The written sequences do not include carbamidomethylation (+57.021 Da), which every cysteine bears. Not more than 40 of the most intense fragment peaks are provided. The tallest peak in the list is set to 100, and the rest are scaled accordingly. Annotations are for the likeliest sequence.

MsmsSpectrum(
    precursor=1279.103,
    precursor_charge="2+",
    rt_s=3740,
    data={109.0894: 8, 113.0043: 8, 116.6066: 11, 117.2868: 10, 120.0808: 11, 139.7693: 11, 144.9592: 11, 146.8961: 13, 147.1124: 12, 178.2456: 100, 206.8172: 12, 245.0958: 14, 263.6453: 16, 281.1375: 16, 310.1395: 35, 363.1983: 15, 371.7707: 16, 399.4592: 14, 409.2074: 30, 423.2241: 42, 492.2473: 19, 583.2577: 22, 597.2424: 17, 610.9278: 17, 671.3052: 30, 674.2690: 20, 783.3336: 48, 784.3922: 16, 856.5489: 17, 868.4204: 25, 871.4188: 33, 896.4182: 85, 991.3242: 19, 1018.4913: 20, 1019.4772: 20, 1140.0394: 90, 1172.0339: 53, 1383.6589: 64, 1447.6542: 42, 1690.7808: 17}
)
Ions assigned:
147.11,y1 +K
409.21,y3 +FD
671.31,y5 +FD
784.39,y6 +L
871.42,y7 +S
1018.49,y8 +F
1447.65,y12
1172.03,y20^2
868.42,b8
1383.66,y12-CH4SO
1140.04,y20-CH4SO^2
310.14,int. PPD
423.22,int. PPDI
583.26,int. PPDIC
120.08,imm F
Peptide matches: {"LTPPDICAELPM[Oxidation]NAFSLFDFDK": 0.90}
Chemical formula: C116H173N25O36S2
Calculated monoisotopic mass: 2556.1916 Da
Bond coverage: 9 of 21
Residues the ladder does not order: L1-T2, P3-A8, E9-L10, P11-A14, F18-D19, F20-D21

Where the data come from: Organism(s): Prevotella intermedia ATCC 25611 = DSM 20706. The sample: strain: ATCC 25611. Proteins were digested with trypsin. Analysis was carried out on Orbitrap Fusion Lumos.